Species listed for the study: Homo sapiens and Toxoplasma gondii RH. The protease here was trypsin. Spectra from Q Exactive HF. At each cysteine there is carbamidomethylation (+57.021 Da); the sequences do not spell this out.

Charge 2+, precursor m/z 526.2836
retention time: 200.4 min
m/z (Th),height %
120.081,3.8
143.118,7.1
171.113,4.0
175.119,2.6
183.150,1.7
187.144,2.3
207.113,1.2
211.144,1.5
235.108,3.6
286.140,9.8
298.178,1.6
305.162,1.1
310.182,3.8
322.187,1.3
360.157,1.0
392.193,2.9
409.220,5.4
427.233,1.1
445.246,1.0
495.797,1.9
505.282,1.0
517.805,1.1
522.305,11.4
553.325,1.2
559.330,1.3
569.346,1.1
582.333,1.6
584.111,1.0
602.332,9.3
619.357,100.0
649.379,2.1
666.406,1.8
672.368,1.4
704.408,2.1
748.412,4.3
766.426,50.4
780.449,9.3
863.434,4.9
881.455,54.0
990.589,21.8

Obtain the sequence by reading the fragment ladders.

For the precursor at m/z 526.2836 in charge state 2+, the neutral mass is 1050.553 Da.

y ladder (C-terminus first), start = water + proton (19.018):
y1 175.119: +156.101 = R
y2 322.187: +147.068 = F
y3 409.220: +87.033 = S
y4 522.305: +113.085 = L/I
y5 619.357: +97.052 = P
y6 766.426: +147.069 = F
y7 881.455: +115.029 = D
Between the last y ion and the whole peptide (MH+): 170.10 = a gap consistent with A + V, or G + L/I

b series | from N-terminus | start H+ (1.007):
b2 171.113: +170.106 = a gap consistent with A + V, or G + L/I
b3 286.140: +115.027 = D

Together the steps give <170.106>DFPLSFR, with each open stretch written as its mass. L stands for leucine or isoleucine, which have the same mass.

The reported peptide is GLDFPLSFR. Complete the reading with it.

170.106: GL, 170.106 by calculation
Calculated mass 1050.550 Da; observed 1050.553 Da.

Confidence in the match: 0.99
Annotated peaks:
120.081 → F immonium
143.118 → a2
171.113 → b2
175.119 → y1
183.150 → int PL-CO
207.113 → int SF-CO
211.144 → int PL
235.108 → int SF
286.140 → b3
298.178 → int PLS
305.162 → y2-NH3
310.182 → y5²⁺
322.187 → y2
360.157 → int DFP
392.193 → y3-NH3
409.220 → y3
445.246 → int FPLS
505.282 → y4-NH3
522.305 → y4
602.332 → y5-NH3
619.357 → y5
748.412 → y6-H2O
766.426 → y6
881.455 → y7